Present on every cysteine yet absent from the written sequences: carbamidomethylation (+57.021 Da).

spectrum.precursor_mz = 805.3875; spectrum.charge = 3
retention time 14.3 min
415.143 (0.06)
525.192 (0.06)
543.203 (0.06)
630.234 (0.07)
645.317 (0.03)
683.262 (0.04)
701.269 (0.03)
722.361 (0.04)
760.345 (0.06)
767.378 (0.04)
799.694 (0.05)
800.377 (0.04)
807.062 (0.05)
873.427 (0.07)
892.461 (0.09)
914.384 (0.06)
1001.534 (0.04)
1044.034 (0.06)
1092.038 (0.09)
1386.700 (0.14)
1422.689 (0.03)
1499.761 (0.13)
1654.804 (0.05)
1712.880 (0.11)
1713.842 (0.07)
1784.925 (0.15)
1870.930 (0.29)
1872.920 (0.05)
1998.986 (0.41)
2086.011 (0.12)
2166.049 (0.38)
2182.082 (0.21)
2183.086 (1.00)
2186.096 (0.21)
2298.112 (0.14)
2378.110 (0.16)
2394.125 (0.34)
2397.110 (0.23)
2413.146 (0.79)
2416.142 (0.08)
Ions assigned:
645.317 → y6+
760.345 → y7+
873.427 → y8+
1001.534 → y9+
1386.700 → y13+
1499.761 → y14+
1712.880 → y16+
892.461 → y17++
1870.930 → y18+
1998.986 → y19+
2086.011 → y20+
2183.086 → y21+
1092.038 → y21++
2298.112 → y22+
415.143 → b4+
543.203 → b5+
630.234 → b6+
701.269 → b7+
914.384 → b9+
2166.049 → y21-NH3+
525.192 → b5-H2O+
683.262 → b7-H2O+
2413.146 → precursor+
Sequence: DDPSQSANVLGEAQKLN[Deamidated]DSQAPK isolated at M+1 [probable]
Modifications: deamidation on N17
Chemical formula: C99H161N29O41
Share of listed intensity explained: 70%
Bonds covered: 13 of 22
Measured neutral mass: 2413.141 Da (M+1 peak)

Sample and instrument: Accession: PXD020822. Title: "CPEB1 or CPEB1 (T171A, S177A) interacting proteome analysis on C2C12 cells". Organism(s): Mus musculus. Sample conditions: strain: C2C12; material: myoblast cells; treatment: mVenus antibody immunoprecipitation; time: 48 hours after transfection; medium: DMEM with 10% fetal bovine serum. The protein sample was treated with trypsin for digestion. Analysis was carried out on timsTOF Pro.